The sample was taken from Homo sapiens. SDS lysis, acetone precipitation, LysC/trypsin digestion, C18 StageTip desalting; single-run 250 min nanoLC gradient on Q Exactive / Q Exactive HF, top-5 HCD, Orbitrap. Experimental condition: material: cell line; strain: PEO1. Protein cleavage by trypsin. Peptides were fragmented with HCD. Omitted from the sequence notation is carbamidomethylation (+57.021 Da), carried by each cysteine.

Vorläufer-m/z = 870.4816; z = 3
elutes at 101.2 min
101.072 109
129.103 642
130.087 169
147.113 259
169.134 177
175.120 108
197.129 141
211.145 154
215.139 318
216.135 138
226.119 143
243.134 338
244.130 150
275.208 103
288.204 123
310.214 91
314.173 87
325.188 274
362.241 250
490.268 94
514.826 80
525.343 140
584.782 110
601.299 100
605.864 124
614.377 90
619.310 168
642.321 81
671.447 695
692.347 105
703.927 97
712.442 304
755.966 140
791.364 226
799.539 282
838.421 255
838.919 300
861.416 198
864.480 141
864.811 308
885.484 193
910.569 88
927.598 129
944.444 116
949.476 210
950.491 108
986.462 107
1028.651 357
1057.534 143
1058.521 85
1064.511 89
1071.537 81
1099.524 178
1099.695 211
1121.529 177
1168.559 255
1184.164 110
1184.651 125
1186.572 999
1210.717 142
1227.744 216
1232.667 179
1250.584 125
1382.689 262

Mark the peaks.
* 147.113 = y1 +K
* 275.208 = y2 +K
* 362.241 = y3 +S
* 671.447 = y6 +PLV
* 799.539 = y7 +K
* 927.598 = y8 +Q
* 1028.651 = y9 +T
* 514.826 = y9++
* 1099.695 = y10 +A
* 1227.744 = y11 +Q
* 614.377 = y11++
* 712.442 = y13++ +PV
* 755.966 = y14++ +S
* 1184.164 = y22++
* 243.134 = b2 +LE
* 314.173 = b3 +A
* 986.462 = b9
* 1099.524 = b10 +L
* 1186.572 = b11 +S
* 642.321 = b12++ +P
* 1382.689 = b13 +V
* 129.103 = y1-H2O
* 130.087 = y1-NH3
* 910.569 = y8-NH3
* 1210.717 = y11-NH3
* 605.864 = y11-NH3++
* 703.927 = y13-NH3++
* 1168.559 = b11-H2O
* 584.782 = b11-H2O++
* 215.139 = a2
* 864.480 = prec-H2O+++
* 864.811 = prec-NH3+++
* 169.134 = internal PV-CO
* 197.129 = internal PV
* 211.145 = internal PL
* 216.135 = internal SK
* 310.214 = internal PLV
* 325.188 = internal PVQ
* 525.343 = internal PLVSK
* 101.072 = immonium Q

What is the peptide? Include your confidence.
#1 LEAEEGRNSLSPVQATQKPLVSKK: 0.99

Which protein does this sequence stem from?
Ladinin-1 (LAD1, O00515), residues 113 to 136.